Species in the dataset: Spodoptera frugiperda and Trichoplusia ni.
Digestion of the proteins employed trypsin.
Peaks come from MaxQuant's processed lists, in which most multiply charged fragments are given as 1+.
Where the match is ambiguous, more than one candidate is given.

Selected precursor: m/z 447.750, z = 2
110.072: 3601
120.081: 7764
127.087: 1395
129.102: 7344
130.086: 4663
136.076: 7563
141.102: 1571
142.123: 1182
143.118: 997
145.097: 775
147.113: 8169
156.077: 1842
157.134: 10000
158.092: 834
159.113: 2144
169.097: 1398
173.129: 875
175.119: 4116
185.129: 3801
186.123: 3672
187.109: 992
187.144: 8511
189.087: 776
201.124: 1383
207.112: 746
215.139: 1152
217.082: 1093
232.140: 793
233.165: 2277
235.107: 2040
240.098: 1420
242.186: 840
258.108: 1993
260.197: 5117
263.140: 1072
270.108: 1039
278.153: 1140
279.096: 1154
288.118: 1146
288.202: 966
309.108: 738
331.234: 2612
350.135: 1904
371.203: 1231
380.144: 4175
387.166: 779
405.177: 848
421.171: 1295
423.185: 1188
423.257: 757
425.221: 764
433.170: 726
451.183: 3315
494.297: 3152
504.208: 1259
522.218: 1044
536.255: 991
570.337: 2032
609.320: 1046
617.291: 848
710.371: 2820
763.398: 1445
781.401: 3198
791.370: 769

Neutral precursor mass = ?
With 1.00728 as the proton mass, (m/z − 1.00728) × 2 = 893.485 Da.

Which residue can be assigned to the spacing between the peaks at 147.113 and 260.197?
Spacing 113.084 -> leucine or isoleucine (L/I), residue mass 113.084.

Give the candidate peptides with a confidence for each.
LATDYALK
Reliability: almost certain
Other contenders: none close

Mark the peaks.
m/z 147.113: y1
m/z 260.197: y2
m/z 331.234: y3
m/z 494.297: y4
m/z 609.320: y5
m/z 710.371: y6
m/z 781.401: y7
m/z 185.129: b2
m/z 129.102: y1-H2O
m/z 130.086: y1-NH3
m/z 242.186: y2-H2O
m/z 763.398: y7-H2O
m/z 617.291: b6-H2O
m/z 157.134: a2
m/z 270.108: int ATD-H2O
m/z 288.118: int ATD
m/z 350.135: int DYA
m/z 380.144: int TDY
m/z 451.183: int ATDY
m/z 136.076: Imm-Y